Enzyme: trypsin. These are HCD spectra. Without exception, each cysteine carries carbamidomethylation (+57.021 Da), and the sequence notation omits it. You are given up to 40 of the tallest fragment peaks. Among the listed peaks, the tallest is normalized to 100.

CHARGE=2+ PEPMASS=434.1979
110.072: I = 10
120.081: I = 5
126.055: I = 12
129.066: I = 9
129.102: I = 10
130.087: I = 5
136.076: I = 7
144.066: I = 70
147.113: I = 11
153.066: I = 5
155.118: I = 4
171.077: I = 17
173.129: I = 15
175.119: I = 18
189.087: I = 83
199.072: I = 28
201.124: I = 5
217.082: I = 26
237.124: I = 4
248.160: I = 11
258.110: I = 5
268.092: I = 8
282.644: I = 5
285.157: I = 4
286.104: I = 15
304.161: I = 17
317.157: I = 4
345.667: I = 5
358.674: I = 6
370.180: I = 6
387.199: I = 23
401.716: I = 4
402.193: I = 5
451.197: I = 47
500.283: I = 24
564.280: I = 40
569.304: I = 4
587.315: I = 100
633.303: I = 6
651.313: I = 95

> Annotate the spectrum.
mz,ion
175.119,y1+
304.161,y2+
451.197,y3+
564.280,y4+
282.644,y4++
651.313,y5+
217.082,b2+
387.199,y3-CH4SO+
500.283,y4-CH4SO+
587.315,y5-CH4SO+
633.303,y5-H2O+
317.157,y5-H2O++
199.072,b2-H2O+
286.104,b3-H2O+
189.087,a2+
173.129,int. SL-CO
201.124,int. SL

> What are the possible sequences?
#1 DTSLM[+15.9949]ER 99%

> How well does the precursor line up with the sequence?
The calculated m/z is 434.1975, so the error is +1.0 ppm.

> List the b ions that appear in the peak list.
b2.

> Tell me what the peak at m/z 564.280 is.
The signal at m/z 564.280 corresponds to y4+, namely the last 4 residues (LMER), charge 1+.

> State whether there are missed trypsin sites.
Missed cleavages: none.